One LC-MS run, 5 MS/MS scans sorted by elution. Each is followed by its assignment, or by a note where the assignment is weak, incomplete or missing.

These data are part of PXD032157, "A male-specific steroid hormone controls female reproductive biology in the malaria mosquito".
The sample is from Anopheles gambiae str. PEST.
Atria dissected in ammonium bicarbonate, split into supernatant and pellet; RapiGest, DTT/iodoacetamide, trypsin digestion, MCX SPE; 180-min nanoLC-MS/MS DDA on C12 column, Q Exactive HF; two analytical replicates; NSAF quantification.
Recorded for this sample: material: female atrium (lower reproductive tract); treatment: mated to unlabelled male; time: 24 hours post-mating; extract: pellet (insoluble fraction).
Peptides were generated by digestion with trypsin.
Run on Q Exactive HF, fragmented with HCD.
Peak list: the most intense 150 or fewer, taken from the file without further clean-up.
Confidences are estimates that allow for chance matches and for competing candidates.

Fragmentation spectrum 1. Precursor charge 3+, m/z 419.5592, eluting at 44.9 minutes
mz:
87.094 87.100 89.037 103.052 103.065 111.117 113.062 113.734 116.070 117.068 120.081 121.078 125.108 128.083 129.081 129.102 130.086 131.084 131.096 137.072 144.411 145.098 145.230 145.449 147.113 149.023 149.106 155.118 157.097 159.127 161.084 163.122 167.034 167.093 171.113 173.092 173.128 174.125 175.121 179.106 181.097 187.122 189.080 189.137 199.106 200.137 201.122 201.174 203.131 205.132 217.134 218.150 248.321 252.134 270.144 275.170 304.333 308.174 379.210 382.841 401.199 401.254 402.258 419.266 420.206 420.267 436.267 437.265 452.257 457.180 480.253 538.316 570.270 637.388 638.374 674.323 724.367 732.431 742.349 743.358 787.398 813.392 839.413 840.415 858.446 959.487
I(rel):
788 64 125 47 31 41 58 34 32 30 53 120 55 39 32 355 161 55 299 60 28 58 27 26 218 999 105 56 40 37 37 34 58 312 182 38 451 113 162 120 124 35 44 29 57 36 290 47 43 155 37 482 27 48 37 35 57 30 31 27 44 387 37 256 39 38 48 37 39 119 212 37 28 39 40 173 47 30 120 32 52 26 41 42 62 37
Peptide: LSPTAIH[Carbamidomethyl]FDAK 65%; alternatively LSPTAIHFD[Carbamidomethyl]AK 5%
Marked peaks (top candidate): 218.150 is y2 | 173.128 is a2 | 129.102 is y1-H2O | 167.093 is y3++ | 201.122 is b2 | 147.113 is y1 | 480.253 is y4 | 674.323 is y5 | 130.086 is y1-NH3 | 457.180 is internal H[Carbamidomethyl]FD | 858.446 is y7 | 120.081 is immonium F | 787.398 is y6 | 252.134 is internal PTA-H2O | 452.257 is b5-H2O | 959.487 is y8 | 270.144 is internal PTA | 200.137 is y2-H2O | 379.210 is internal AIH[Carbamidomethyl] | 570.270 is internal IH[Carbamidomethyl]FD

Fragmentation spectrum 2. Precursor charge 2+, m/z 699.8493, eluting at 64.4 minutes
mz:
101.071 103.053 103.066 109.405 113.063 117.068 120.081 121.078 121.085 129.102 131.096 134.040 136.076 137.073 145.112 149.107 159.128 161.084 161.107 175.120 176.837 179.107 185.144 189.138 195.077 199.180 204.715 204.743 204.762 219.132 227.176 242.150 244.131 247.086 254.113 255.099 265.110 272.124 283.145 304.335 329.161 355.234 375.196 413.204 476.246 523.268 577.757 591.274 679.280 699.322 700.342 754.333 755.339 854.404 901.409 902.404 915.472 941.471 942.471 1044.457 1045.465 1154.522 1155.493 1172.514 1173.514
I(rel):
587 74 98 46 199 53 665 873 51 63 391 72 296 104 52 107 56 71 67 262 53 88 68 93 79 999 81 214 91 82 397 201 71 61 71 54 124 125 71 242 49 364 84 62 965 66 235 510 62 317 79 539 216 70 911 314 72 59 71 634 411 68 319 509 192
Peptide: ILQE[Methyl]FYDTGE[Methyl]R 90%
Marked peaks: 199.180 is a2 | 476.246 is y4 | 901.409 is y7 | 120.081 is immonium F | 1044.457 is y8 | 101.071 is immonium Q | 754.333 is y6 | 591.274 is y5 | 1172.514 is y9 | 1045.465 is y8 isotope | 227.176 is b2 | 355.234 is b3 | 1155.493 is y9-NH3 | 136.076 is immonium Y | 175.120 is y1 | 577.757 is y9-H2O++ | 755.339 is y6 isotope | 242.150 is internal LQ | 1173.514 is y9 isotope | 272.124 is internal QE[Methyl] | 375.196 is y3 | 244.131 is internal QE[Methyl]-CO | 254.113 is internal QE[Methyl]-H2O | 1154.522 is y9-H2O | 121.085 is immonium F isotope

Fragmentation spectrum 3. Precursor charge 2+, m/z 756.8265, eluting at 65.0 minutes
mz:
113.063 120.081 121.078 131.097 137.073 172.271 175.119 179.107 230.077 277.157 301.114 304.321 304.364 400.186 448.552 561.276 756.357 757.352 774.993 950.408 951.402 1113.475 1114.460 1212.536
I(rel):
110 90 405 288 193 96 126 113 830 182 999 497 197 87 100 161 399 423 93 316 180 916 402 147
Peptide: NDAVYME[Methyl]DEAWR 60%; alternatively NDAVYMED[Methyl]EAWR 25%
Marked peaks (top candidate): 301.114 is b3 | 1113.475 is y8 | 230.077 is b2 | 950.408 is y7 | 561.276 is y4 | 1212.536 is y9 | 175.119 is y1 | 400.186 is b4

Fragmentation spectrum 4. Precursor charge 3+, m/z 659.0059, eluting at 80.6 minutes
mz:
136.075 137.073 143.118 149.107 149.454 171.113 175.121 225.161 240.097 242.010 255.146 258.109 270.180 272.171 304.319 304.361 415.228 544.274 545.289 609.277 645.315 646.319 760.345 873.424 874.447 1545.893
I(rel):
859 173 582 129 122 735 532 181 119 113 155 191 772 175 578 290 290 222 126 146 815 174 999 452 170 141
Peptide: GLVLGLYEQEIDTEE[Methyl]PR 85%
Marked peaks: 760.345 is y6 | 136.075 is immonium Y | 645.315 is y5 | 270.180 is b3 | 171.113 is b2 | 143.118 is a2 | 175.121 is y1 | 873.424 is y7 | 415.228 is y3 | 544.274 is y4 | 258.109 is internal EQ | 272.171 is y2 | 646.319 is y5 isotope | 255.146 is y2-NH3 | 240.097 is internal EQ-H2O

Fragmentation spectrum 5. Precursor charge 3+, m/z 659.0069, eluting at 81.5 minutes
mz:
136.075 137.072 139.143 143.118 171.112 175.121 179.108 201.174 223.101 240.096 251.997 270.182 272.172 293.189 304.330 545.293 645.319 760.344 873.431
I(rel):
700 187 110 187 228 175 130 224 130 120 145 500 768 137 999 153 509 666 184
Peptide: GLVLGLYEQEIDTE[Methyl]EPR 20%; alternatively GLVLGLYEQEIDTEE[Methyl]PR 20%
Marked peaks (top candidate): 272.172 is y2 | 136.075 is immonium Y | 760.344 is y6 | 645.319 is y5 | 270.182 is b3 | 171.112 is b2 | 143.118 is a2 | 873.431 is y7 | 175.121 is y1